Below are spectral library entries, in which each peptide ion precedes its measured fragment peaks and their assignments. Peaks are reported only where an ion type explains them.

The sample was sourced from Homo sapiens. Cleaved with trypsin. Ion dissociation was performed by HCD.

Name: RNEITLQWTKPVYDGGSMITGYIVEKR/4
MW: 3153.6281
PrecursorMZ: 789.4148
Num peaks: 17
136.075 25 imm Y
159.092 12 imm W
175.119 22 y1
303.213 24 y2
483.275 13 y8(2+)
531.323 28 y4
644.409 38 y5
727.409 24 b6
807.475 22 y6
855.463 49 b7
864.491 76 y7
964.491 26 b17-H2O(2+)
965.541 100 y8
1041.552 19 b8
1078.625 31 y9
1142.596 25 b9
1270.695 25 b10
Confidence in the match: firm